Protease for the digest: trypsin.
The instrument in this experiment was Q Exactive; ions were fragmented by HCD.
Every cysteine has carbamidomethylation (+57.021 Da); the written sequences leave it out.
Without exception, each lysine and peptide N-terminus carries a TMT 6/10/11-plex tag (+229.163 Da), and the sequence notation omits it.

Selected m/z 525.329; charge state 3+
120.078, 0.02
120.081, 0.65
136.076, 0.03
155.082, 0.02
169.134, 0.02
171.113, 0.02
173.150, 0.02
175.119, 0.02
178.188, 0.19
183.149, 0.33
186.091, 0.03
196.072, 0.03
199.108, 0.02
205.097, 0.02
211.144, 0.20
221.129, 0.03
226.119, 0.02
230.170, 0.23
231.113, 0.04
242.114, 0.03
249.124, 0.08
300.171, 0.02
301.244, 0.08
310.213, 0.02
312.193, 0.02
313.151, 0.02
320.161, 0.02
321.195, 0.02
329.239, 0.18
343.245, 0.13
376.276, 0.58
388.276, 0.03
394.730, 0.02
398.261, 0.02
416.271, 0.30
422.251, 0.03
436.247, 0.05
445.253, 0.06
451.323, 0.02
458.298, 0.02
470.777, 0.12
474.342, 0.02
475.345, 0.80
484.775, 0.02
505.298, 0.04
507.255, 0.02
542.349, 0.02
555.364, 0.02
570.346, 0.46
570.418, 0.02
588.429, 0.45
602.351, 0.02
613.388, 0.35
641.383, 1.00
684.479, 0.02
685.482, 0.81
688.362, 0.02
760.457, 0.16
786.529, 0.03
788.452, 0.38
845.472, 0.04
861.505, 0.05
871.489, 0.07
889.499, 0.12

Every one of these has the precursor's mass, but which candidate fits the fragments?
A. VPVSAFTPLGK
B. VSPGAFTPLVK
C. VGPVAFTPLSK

Choose B, VSPGAFTPLVK.

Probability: 99%
What each peak is: 376.28 is y1; 475.35 is y2; 588.43 is y3; 685.48 is y4; 343.25 is y4²⁺; 786.53 is y5; 329.24 is b1; 416.27 is b2; 570.35 is b4; 641.38 is b5; 788.45 is b6; 889.50 is b7; 570.42 is y3-H2O; 458.30 is y6-H2O²⁺; 398.26 is b2-H2O; 871.49 is b7-H2O; 301.24 is a1; 388.28 is a2; 542.35 is a4; 613.39 is a5; 760.46 is a6; 861.51 is a7; 155.08 is int. PG; 171.11 is int. TP-CO; 183.15 is int. PL-CO; 199.11 is int. TP; 211.14 is int. PL; 221.13 is int. FT-CO; 226.12 is int. PGA; 231.11 is int. FT-H2O; 242.11 is int. SPG; 249.12 is int. FT; 310.21 is int. PLV; 312.19 is int. TPL; 313.15 is int. SPGA; 320.16 is int. AFT; 120.08 is imm F; 230.17 is intact tag